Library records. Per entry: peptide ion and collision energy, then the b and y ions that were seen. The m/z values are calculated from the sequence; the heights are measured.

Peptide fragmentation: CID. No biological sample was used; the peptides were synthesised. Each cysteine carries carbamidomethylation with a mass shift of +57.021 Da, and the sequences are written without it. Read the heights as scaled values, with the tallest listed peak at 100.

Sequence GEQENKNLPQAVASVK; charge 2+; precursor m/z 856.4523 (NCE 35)
246.18  1 "y2", 315.13  3 "b3", 333.21  10 "y3", 400.24  1 "y8^2+", 404.25  21 "y4"
444.17  4 "b4", 457.22  1 "b8^2+", 503.32  8 "y5", 558.22  7 "b5", 569.78  2 "b10^2+"
574.36  7 "y6", 605.30  5 "b11^2+", 634.87  12 "y12^2+", 654.83  11 "b12^2+", 686.31  5 "b6"
690.35  11 "b13^2+", 699.39  9 "y13^2+", 702.41  6 "y7", 733.87  10 "b14^2+", 763.42  25 "y14^2+"
783.40  10 "b15^2+", 799.47  100 "y8", 800.35  35 "b7", 827.94  55 "y15^2+", 912.55  20 "y9"
913.44  56 "b8", 1010.49  2 "b9", 1026.59  35 "y10", 1138.55  9 "b10", 1154.69  14 "y11"
1209.59  10 "b11", 1268.73  11 "y12", 1308.65  39 "b12", 1379.69  16 "b13", 1397.77  4 "y13"
1466.72  5 "b14", 1525.83  1 "y14", 1565.79  7 "b15"

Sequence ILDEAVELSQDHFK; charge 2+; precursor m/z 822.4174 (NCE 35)
294.18  7 "y2", 342.20  7 "b3", 431.24  13 "y3", 471.24  5 "b4", 542.28  13 "b5"
546.27  13 "y4", 551.78  2 "y9^2+", 587.30  4 "y10^2+", 641.35  15 "b6", 651.82  15 "y11^2+"
674.33  16 "y5", 709.33  37 "y12^2+", 749.36  1 "b13^2+", 761.36  93 "y6", 765.88  12 "y13^2+"
770.39  25 "b7", 874.44  52 "y7", 883.48  14 "b8", 970.51  4 "b9", 1003.48  100 "y8"
1098.57  3 "b10", 1102.55  56 "y9", 1173.59  26 "y10", 1213.59  4 "b11", 1302.63  4 "y11"
1350.65  14 "b12", 1417.66  9 "y12", 1497.72  9 "b13", 1530.74  1 "y13"

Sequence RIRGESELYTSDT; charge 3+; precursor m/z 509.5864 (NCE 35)
213.65  1 "b3^2+", 235.09  4 "y2", 242.16  1 "b4^2+", 270.19  1 "b2", 306.68  2 "b5^2+"
322.12  2 "y3", 350.20  1 "b6^2+", 414.72  5 "b7^2+", 423.17  5 "y4", 471.26  16 "b8^2+"
483.32  20 "b4", 552.79  38 "b9^2+", 586.24  3 "y5", 603.32  59 "b10^2+", 612.36  2 "b5"
629.28  2 "y11^2+", 646.83  75 "b11^2+", 685.83  1 "y12^2+", 699.32  1 "y6", 699.39  1 "b6"
704.35  100 "b12^2+", 828.36  1 "y7", 828.43  1 "b7", 915.39  1 "y8", 941.52  1 "b8"
1044.44  1 "y9"

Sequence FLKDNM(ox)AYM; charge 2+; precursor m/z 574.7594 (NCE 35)
252.64  1 "b4^2+", 261.16  18 "b2", 309.67  1 "b5^2+", 313.12  50 "y2", 383.18  4 "b6^2+"
384.16  6 "y3", 389.25  11 "b3", 418.70  18 "b7^2+", 500.23  100 "b8^2+", 501.23  3 "y8^2+"
504.28  8 "b4", 531.19  4 "y4", 618.32  4 "b5", 645.24  5 "y5", 760.26  8 "y6"
765.36  20 "b6", 836.40  95 "b7", 888.36  66 "y7", 999.46  68 "b8", 1001.44  4 "y8"

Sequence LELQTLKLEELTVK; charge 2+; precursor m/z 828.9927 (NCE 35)
243.13  10 "b2", 246.18  10 "y2", 347.23  15 "y3", 356.22  12 "b3", 416.24  4 "y7^2+"
460.31  22 "y4", 470.30  9 "b8^2+", 480.29  8 "y8^2+", 484.28  8 "b4", 585.32  34 "b5"
587.36  15 "y10^2+", 589.36  22 "y5", 599.34  14 "b10^2+", 651.39  50 "y11^2+", 655.88  12 "b11^2+"
698.41  52 "b6", 706.41  11 "b12^2+", 707.93  100 "y12^2+", 718.40  34 "y6", 755.94  32 "b13^2+"
772.45  56 "y13^2+", 831.48  6 "y7", 939.59  19 "b8", 959.58  70 "y8", 1068.63  26 "b9"
1072.66  43 "y9", 1173.71  66 "y10", 1197.67  28 "b10", 1301.77  12 "y11", 1310.76  14 "b11"
1411.80  16 "b12", 1414.85  12 "y12", 1510.87  13 "b13", 1543.89  1 "y13"

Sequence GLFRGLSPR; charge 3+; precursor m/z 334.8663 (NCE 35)
136.59  1 "y2^2+", 171.11  9 "b2", 175.12  1 "y1", 180.11  1 "y3^2+", 236.65  1 "y4^2+"
237.64  1 "b4^2+", 265.16  1 "y5^2+", 266.16  1 "b5^2+", 272.17  1 "y2", 318.18  1 "b3"
322.70  5 "b6^2+", 343.21  2 "y6^2+", 359.20  4 "y3", 366.21  2 "b7^2+", 416.74  100 "y7^2+"
472.29  1 "y4", 473.29  1 "y8^2+", 474.28  1 "b4", 529.31  1 "y5", 531.30  1 "b5"
644.39  1 "b6", 731.42  1 "b7"

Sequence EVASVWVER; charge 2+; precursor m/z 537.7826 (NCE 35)
175.12  2 "y1", 229.12  5 "b2", 295.16  1 "y4^2+", 300.16  2 "b3", 304.16  19 "y2"
344.69  1 "y5^2+", 387.19  2 "b4", 388.21  2 "y6^2+", 403.23  29 "y3", 423.73  10 "y7^2+"
473.26  1 "y8^2+", 486.26  4 "b5", 589.31  100 "y4", 672.34  2 "b6", 688.38  25 "y5"
771.40  1 "b7", 775.41  13 "y6", 846.45  17 "y7", 900.45  1 "b8", 945.52  1 "y8"

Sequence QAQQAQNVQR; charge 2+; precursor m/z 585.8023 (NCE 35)
175.12  23 "y1", 200.10  8 "b2", 303.18  91 "y2", 322.68  7 "y5^2+", 328.16  30 "b3"
358.20  10 "y6^2+", 402.25  36 "y3", 422.23  20 "y7^2+", 456.22  18 "b4", 486.25  38 "y8^2+"
516.29  100 "y4", 527.26  40 "b5", 644.35  81 "y5", 655.32  35 "b6", 715.38  97 "y6"
769.36  8 "b7", 843.44  30 "y7", 868.43  17 "b8", 971.50  15 "y8", 996.49  25 "b9"
1042.54  4 "y9"

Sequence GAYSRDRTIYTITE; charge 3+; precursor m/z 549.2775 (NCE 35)
249.11  26 "y2", 292.13  1 "b3", 325.65  1 "b6^2+", 362.19  1 "y3", 379.16  1 "b4"
403.70  1 "b7^2+", 454.22  1 "b8^2+", 463.24  2 "y4", 510.76  4 "b9^2+", 535.26  1 "b5"
592.30  6 "b10^2+", 626.30  2 "y5", 634.34  1 "y10^2+", 642.82  5 "b11^2+", 650.29  1 "b6"
677.85  1 "y11^2+", 699.36  97 "b12^2+", 739.39  1 "y6", 749.89  100 "b13^2+", 759.38  1 "y12^2+"
806.39  1 "b7", 840.43  1 "y7", 996.54  1 "y8", 1111.56  1 "y9"

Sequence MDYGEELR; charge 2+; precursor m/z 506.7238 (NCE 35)
175.12  4 "y1", 247.07  36 "b2", 288.20  10 "y2", 302.16  1 "y5^2+", 383.69  11 "y6^2+"
410.14  19 "b3", 417.25  15 "y3", 441.20  1 "y7^2+", 467.16  5 "b4", 546.29  11 "y4"
596.20  6 "b5", 603.31  48 "y5", 725.24  5 "b6", 766.37  100 "y6", 838.33  4 "b7"
881.40  36 "y7"

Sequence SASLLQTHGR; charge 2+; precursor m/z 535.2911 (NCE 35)
159.08  2 "b2", 175.12  3 "y1", 232.14  16 "y2", 246.11  12 "b3", 299.66  1 "y5^2+"
356.20  12 "y6^2+", 359.19  12 "b4", 369.20  28 "y3", 412.74  24 "y7^2+", 419.72  2 "b8^2+"
448.24  1 "b9^2+", 456.26  100 "y8^2+", 470.25  55 "y4", 472.28  15 "b5", 491.78  10 "y9^2+"
598.31  88 "y5", 600.34  5 "b6", 701.38  5 "b7", 711.39  77 "y6", 824.47  13 "y7"
838.44  14 "b8", 895.46  6 "b9", 911.51  17 "y8"